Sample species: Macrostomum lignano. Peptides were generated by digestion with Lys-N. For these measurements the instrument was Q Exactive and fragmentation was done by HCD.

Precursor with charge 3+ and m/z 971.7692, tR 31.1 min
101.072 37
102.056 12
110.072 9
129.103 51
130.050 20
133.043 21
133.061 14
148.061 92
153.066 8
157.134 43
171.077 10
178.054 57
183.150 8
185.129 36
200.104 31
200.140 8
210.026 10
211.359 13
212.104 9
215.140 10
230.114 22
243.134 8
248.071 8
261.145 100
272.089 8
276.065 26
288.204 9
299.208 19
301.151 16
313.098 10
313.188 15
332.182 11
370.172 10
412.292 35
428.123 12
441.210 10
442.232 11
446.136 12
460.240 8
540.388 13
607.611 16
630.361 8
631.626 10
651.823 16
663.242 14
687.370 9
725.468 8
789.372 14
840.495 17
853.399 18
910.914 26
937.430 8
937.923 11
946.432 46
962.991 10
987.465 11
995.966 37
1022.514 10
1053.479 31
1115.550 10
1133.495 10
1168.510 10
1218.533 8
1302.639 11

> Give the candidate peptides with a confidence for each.
KAVIKNADMSEDM[Oxidation]QQDAVDC[Carbamidomethyl]STQALE
P(correct): 0.98

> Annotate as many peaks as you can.
y2 (261.15), y1 (148.06), b17++ (946.43), internal AL-CO (157.13), immonium Q (101.07), b18++ (995.97), internal AL (185.13), b4 (412.29), internal QA (200.10), b19++ (1053.48), internal DC[Carbamidomethyl] (276.07), b16++ (910.91), internal TQ (230.11), immonium C(cam) (133.04), y1-H2O (130.05), b3 (299.21), b15++ (853.40), b8 (840.50), b12++ (651.82), internal TQA (301.15), internal QAL (313.19), b14++ (789.37), b5 (540.39), immonium E (102.06), b12 (1302.64), y3 (332.18), b17-NH3++ (937.92), y4-H2O (442.23), b20++ (1133.50), internal TQ-H2O (212.10), internal C[Carbamidomethyl]S (248.07), b22-H2O++ (1218.53), b2 (200.14), b7 (725.47), y2-H2O (243.13), b17-H2O++ (937.43), y4 (460.24)